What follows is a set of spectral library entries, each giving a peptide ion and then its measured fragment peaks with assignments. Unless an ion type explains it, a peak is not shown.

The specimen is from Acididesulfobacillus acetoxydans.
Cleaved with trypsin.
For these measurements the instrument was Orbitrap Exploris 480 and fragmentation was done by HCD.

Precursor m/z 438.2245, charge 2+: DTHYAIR
(110.072,0.461) = immonium H
(112.088,0.046) = immonium R-NH3
(157.110,0.072) = y1-H2O
(158.093,0.029) = y1-NH3
(175.120,0.289) = y1
(189.088,0.110) = a2
(271.179,0.037) = y2-NH3
(288.204,0.034) = y2
(330.186,0.758) = y5^2+
(336.131,0.074) = b3-H2O
(354.142,0.122) = b3
(359.242,0.275) = y3
(380.709,0.171) = y6^2+
(429.217,0.081) = precursor-H2O^2+
(517.210,0.029) = b4
(522.306,1.000) = y4
(588.248,0.048) = b5
(659.366,0.292) = y5
Match confidence: 99%

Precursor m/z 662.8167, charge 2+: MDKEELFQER
(104.053,0.335) = immonium M
(175.120,0.217) = y1
(304.163,0.082) = y2
(432.221,0.144) = y3
(486.203,0.124) = b4-H2O
(504.215,0.186) = b4
(539.784,0.474) = y8^2+
(579.292,0.431) = y4
(588.791,0.080) = y9-NH3^2+
(597.301,0.180) = y9^2+
(633.259,0.065) = b5
(653.813,0.089) = precursor-H2O^2+
(654.310,0.164) = precursor-NH3^2+
(692.374,0.421) = y5
(803.413,0.088) = y6-H2O
(821.417,0.703) = y6
(932.459,0.089) = y7-H2O
(950.462,1.000) = y7
(1078.557,0.126) = y8
(1193.588,0.151) = y9
Match confidence: 99%

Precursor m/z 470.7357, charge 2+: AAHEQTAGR
(102.056,0.048) = immonium E
(110.072,0.405) = immonium H
(112.088,0.038) = immonium R-NH3
(115.087,0.075) = a2
(175.121,0.156) = y1
(262.132,0.074) = b3-H2O
(280.144,0.194) = b3
(399.699,1.000) = y7^2+
(404.226,0.088) = y4
(409.186,0.058) = b4
(435.218,0.131) = y8^2+
(462.219,0.096) = precursor-NH3^2+
(532.286,0.330) = y5
(643.317,0.069) = y6-H2O
(661.330,0.597) = y6
(798.395,0.123) = y7
Match confidence: 99%

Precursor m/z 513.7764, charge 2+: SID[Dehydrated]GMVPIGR
(173.129,0.680) = a2
(175.120,0.066) = y1
(183.150,0.025) = int. PI-CO
(197.130,0.028) = int. VP
(201.124,0.080) = b2
(211.144,0.054) = int. PI
(232.142,0.040) = y2
(298.142,0.071) = b3
(345.226,0.025) = y3
(355.163,0.029) = b4
(385.157,0.024) = int. D[Dehydrated]GMV
(424.269,0.045) = y4-H2O
(425.254,0.078) = y4-NH3
(442.280,1.000) = y4
(458.213,0.037) = a5
(468.197,0.057) = b5-H2O
(486.205,0.052) = b5
(541.349,0.296) = y5
(557.280,0.038) = a6
(585.273,0.033) = b6
(672.392,0.024) = y6
(729.409,0.100) = y7
(826.429,0.868) = y8
Match confidence: 90%